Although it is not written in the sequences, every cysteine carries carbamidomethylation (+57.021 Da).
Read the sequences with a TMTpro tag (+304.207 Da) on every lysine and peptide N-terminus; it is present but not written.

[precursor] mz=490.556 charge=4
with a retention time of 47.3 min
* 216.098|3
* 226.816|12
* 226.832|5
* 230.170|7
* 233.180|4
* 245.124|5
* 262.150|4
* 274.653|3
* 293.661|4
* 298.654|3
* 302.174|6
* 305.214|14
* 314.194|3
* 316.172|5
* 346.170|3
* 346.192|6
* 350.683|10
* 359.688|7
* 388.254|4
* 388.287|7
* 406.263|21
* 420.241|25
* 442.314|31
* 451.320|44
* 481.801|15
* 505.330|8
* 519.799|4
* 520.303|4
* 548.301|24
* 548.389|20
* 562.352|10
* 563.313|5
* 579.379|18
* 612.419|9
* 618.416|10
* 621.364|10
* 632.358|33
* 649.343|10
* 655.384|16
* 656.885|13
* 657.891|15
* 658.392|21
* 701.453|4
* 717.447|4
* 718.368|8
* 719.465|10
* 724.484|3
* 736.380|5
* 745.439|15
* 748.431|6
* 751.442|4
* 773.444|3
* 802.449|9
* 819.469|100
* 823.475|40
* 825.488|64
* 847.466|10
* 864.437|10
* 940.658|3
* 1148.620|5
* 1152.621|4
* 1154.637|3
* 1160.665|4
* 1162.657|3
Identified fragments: 451.320 [y1 +K], 442.314 [y2^2 +K], 548.389 [y4^2 +IV], 612.419 [y5^2 +Q], 420.241 [b1 +D], 548.301 [b2 +Q], 649.343 [b3 +T], 736.380 [b4 +S], 864.437 [b5 +Q], 718.368 [b4-H2O], 520.303 [a2], 305.214 [cleaved tag]
Best candidate: DQTSQIVKK
Reliability: near certain
Also possible: none in contention
Share of listed intensity explained: 26%; Protein match: Small ribosomal subunit protein uS15 (rpsO, Q6MMS3); Species: Bdellovibrio bacteriovorus; Neutral mass: 1958.195 Da; Residues whose order the peaks leave open: I6-V7

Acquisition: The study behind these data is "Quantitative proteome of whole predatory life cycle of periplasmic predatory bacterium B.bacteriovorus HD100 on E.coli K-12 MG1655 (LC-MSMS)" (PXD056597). The biological source of the sample is Bdellovibrio bacteriovorus HD100. The sample: strain: HD100 and K-12 MG1655; material: cell pellet; genotype: wild type; medium: Ca/HEPES buffer. Protease: trypsin. Instrument | Orbitrap Fusion Lumos.